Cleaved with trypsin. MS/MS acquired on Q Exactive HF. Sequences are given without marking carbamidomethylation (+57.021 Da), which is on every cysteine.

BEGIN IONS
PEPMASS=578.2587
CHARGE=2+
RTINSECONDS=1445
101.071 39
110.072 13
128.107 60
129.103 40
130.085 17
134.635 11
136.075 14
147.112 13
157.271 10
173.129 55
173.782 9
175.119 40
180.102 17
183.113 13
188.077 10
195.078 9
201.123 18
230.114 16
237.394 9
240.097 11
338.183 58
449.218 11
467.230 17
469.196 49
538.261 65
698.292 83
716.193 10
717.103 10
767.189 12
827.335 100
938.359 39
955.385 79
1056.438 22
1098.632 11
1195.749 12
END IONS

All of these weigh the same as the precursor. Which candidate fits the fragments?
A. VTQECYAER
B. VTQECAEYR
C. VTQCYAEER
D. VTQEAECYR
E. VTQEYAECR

B; VTQECAEYR. For the b and y ions, the match counts are 7 for A, 9 for B, 5 for C, 7 for D and 6 for E.

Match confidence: confident
Ion assignments: y1 = 175.119; y2 = 338.183; y3 = 467.230; y4 = 538.261; y5 = 698.292; y6 = 827.335; y7 = 955.385; y8 = 1056.438; b2 = 201.123; y3-H2O = 449.218; y7-NH3 = 938.359; y7-H2O^2+ = 469.196; b2-H2O = 183.113; a2 = 173.129; int(TQ) = 230.114; immonium Q = 101.071; immonium Y = 136.075